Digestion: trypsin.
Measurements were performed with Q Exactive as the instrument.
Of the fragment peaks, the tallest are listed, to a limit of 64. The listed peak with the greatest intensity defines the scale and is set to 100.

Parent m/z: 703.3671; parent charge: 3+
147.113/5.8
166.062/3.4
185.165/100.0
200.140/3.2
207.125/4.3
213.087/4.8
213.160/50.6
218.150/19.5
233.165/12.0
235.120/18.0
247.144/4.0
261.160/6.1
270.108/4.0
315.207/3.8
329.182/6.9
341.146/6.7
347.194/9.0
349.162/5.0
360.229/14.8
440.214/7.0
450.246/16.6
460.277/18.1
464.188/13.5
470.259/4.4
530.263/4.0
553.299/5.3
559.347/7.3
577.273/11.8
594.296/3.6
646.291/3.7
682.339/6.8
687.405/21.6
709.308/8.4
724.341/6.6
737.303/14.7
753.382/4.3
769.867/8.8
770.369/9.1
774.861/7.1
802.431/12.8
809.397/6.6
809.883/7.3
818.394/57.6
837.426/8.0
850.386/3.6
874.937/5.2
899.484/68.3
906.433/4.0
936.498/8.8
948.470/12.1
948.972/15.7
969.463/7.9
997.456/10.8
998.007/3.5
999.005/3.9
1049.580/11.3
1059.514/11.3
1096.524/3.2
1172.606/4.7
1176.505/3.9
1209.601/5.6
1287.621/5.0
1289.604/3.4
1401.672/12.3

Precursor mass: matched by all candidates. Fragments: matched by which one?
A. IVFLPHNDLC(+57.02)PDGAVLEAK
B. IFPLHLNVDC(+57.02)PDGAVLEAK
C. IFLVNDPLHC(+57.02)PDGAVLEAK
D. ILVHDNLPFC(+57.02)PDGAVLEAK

Answer: A
b and y ions matched: 24 for A, 15 for B, 16 for C and 14 for D.

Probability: 0.99
Assignments: [(147.11, "y1"), (218.15, "y2"), (347.19, "y3"), (460.28, "y4"), (559.35, "y5"), (687.41, "y7"), (802.43, "y8"), (899.48, "y9"), (450.25, "y9^2"), (1059.51, "y10"), (530.26, "y10^2"), (1172.61, "y11"), (1287.62, "y12"), (1401.67, "y13"), (769.87, "y14^2"), (818.39, "y15^2"), (874.94, "y16^2"), (948.47, "y17^2"), (998.01, "y18^2"), (213.16, "b2"), (360.23, "b3"), (936.50, "b8"), (1049.58, "b9"), (1209.60, "b10"), (200.14, "y2-H2O"), (329.18, "y3-H2O"), (809.88, "y15-NH3^2"), (185.17, "a2"), (207.13, "int(PH-CO)"), (213.09, "int(PD)"), (233.17, "int(FL-CO)"), (235.12, "int(PH)"), (247.14, "int(VF)"), (261.16, "int(FL)"), (270.11, "int(PDG)"), (341.15, "int(PDGA)"), (349.16, "int(PHN)"), (440.21, "int(PDGAV)"), (464.19, "int(PHND)"), (553.30, "int(PDGAVL)"), (577.27, "int(PHNDL)"), (737.30, "int(PHNDLC(+57.02))"), (770.37, "y14^2 13C"), (948.97, "y17^2 13C")]